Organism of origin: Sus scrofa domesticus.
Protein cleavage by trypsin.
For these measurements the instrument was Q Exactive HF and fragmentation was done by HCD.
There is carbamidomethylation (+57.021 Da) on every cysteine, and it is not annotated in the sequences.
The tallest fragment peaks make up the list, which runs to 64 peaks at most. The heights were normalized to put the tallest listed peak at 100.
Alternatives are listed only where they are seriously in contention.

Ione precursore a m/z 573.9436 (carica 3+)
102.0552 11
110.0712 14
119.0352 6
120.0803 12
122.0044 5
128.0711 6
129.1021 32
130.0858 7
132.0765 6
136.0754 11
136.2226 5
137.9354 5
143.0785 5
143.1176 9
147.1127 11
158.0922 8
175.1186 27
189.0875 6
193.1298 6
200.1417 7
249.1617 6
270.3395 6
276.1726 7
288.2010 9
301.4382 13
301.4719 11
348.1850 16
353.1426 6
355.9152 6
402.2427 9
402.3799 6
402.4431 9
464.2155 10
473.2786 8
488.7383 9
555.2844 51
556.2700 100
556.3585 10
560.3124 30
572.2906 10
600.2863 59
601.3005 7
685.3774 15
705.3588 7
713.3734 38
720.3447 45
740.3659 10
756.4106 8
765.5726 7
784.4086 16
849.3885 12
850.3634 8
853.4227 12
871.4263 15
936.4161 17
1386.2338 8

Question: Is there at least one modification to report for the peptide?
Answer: No modification to report.

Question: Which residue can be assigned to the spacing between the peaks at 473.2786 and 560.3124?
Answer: Observed 87.0338, residue mass 87.0320, matched to serine (S).

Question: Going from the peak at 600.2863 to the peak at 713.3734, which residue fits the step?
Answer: A difference of 113.0871 is observed; it matches leucine or isoleucine (L/I), residue mass 113.0841.

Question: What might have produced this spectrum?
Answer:
#1 REWGALASECSANLR - 99%

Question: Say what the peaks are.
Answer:
- 102.0552: imm. E
- 158.0922: y(1)-NH3
- 175.1186: y(1)
- 288.2010: y(2)
- 348.1850: b(6)-H2O^2
- 402.2427: y(3)
- 473.2786: y(4)
- 560.3124: y(5)
- 572.2906: a(5)
- 600.2863: b(5)
- 685.3774: a(6)
- 713.3734: b(6)
- 720.3447: y(6)
- 756.4106: a(7)
- 784.4086: b(7)
- 849.3885: y(7)
- 853.4227: b(8)-H2O
- 871.4263: b(8)
- 936.4161: y(8)

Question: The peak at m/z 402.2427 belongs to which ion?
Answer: That's y(3) at m/z 402.2427, in other words the last 3 residues (NLR), charge 1+.